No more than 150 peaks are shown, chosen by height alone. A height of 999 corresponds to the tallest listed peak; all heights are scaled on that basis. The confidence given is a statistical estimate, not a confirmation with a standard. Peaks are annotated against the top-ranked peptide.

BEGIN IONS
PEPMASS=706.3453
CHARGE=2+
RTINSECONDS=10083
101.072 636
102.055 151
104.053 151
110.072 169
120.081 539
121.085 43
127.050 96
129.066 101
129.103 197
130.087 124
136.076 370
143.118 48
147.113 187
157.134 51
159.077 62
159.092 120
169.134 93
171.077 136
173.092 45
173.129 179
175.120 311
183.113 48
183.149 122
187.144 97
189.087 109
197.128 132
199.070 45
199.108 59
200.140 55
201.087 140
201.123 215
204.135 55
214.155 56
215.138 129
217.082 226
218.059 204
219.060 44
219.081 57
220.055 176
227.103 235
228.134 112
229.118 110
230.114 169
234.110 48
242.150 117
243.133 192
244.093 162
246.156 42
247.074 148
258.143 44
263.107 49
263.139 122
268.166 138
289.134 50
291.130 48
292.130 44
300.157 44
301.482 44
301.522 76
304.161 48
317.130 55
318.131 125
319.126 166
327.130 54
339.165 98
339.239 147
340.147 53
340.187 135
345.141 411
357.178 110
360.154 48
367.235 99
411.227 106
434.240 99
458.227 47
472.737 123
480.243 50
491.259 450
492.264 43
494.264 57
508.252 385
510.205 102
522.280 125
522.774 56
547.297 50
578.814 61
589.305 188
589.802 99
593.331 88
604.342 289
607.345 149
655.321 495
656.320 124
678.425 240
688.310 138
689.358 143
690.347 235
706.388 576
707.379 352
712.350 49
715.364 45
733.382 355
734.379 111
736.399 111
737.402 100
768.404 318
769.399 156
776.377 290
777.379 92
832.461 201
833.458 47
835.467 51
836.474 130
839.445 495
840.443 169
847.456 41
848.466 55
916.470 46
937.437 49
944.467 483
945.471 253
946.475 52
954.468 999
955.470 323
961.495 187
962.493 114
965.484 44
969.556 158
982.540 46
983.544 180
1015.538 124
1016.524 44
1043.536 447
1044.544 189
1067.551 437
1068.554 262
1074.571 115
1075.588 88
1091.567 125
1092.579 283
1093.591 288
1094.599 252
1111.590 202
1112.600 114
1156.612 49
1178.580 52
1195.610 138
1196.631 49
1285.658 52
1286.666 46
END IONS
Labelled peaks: 175.12 [y1 +R]; 304.16 [y2 +E]; 508.25 [y4 +GF]; 655.32 [y5 +F]; 768.40 [y6 +L]; 839.45 [y7 +A]; 954.47 [y8 +D]; 1067.55 [y9 +L]; 1195.61 [y10 +Q]; 217.08 [b2 +TD]; 345.14 [b3 +Q]; 458.23 [b4 +L]; 937.44 [y8-NH3]; 1178.58 [y10-NH3]; 589.31 [y10-H2O²⁺]; 199.07 [b2-H2O]; 327.13 [b3-H2O]; 189.09 [a2]; 300.16 [int LDA]; 357.18 [int DQL]; 101.07 [immonium Q]; 102.06 [immonium E]; 120.08 [immonium F]; 121.09 [immonium F iso1]; 589.80 [y10-H2O²⁺ iso1]; 656.32 [y5 iso1]; 840.44 [y7 iso1]; 955.47 [y8 iso1]; 1068.55 [y9 iso1]
Proposed sequence: TDQLDALFGFER (prob. 99%)
Modifications: none
Calculated mass: 1410.6779 Da
Precursor mass error: -1.3 ppm
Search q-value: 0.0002

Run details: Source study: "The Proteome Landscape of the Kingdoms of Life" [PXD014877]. Experimental condition: organism: Gallus gallus; fraction: high-pH fraction 7. Digestion: trypsin. MS2 spectra: HCD, acquired on Q Exactive.